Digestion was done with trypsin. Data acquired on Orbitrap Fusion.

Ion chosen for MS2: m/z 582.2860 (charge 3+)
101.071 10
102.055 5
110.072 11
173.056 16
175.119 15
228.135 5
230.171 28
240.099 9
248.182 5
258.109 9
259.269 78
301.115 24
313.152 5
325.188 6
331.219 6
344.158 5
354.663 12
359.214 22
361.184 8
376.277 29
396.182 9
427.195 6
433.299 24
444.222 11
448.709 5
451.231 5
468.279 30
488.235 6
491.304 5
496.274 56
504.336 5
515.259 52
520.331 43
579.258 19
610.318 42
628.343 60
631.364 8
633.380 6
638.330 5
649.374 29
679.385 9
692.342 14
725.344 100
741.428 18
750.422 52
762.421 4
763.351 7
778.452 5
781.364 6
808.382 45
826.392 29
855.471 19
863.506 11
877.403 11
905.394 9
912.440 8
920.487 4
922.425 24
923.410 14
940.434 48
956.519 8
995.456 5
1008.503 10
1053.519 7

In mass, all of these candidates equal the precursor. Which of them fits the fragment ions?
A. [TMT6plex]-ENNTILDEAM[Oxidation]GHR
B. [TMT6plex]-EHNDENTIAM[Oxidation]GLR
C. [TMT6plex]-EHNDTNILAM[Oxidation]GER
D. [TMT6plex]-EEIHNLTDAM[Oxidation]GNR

Answer: C

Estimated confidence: firm, 99%
Assigned peaks:
m/z 175.119: y1
m/z 361.184: y3
m/z 579.258: y5
m/z 692.342: y6
m/z 359.214: b1
m/z 496.274: b2
m/z 610.318: b3
m/z 725.344: b4
m/z 826.392: b5
m/z 940.434: b6
m/z 1053.519: b7
m/z 344.158: y3-NH3
m/z 444.222: y4-CH4SO
m/z 515.259: y5-CH4SO
m/z 628.343: y6-CH4SO
m/z 741.428: y7-CH4SO
m/z 855.471: y8-CH4SO
m/z 451.231: y8-H2O(2+)
m/z 956.519: y9-CH4SO
m/z 354.663: b4-NH3(2+)
m/z 808.382: b5-H2O
m/z 922.425: b6-H2O
m/z 923.410: b6-NH3
m/z 331.219: a1
m/z 468.279: a2
m/z 912.440: a6
m/z 228.135: int. NI
m/z 102.055: imm. E
m/z 110.072: imm. H
m/z 230.171: tag ion